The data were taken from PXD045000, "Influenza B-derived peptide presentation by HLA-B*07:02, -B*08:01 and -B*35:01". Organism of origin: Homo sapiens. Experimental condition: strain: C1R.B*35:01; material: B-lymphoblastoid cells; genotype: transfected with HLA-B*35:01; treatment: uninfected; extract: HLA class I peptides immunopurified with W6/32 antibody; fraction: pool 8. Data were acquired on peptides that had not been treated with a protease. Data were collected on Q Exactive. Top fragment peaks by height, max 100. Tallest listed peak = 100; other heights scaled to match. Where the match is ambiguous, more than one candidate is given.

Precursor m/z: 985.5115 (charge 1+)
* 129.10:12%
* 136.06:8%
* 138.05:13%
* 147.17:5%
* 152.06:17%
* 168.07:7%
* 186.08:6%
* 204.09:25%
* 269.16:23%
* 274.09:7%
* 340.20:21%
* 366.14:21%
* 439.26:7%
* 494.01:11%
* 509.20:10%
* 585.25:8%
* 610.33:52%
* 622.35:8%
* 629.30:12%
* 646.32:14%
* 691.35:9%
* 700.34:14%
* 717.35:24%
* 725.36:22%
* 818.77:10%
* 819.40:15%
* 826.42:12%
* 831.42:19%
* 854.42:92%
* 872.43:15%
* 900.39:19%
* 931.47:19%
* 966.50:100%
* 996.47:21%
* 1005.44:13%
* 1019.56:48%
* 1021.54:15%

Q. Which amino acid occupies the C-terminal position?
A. Leucine or isoleucine (L/I).

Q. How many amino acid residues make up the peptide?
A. 9 residues long.

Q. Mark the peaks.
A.
mz,ion
269.16,y(2) +HI
340.20,y(3) +A
439.26,y(4) +V
610.33,y(6) +GN
725.36,y(7) +D
872.43,y(8) +F
646.32,b(6)
717.35,b(7) +A
854.42,b(8) +H
629.30,b(6)-NH3
700.34,b(7)-NH3
826.42,a(8)

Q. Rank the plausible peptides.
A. IFDGNVAHI
Assignment confidence: 99%
Alternative assignments: none close

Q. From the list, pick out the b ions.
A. b6, b7 and b8.

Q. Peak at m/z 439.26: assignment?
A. It is y(4) at m/z 439.26: the last 4 residues (VAHI), charge 1+.

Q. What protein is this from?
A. Utrophin (UTRN, P46939), residues 1656 to 1664.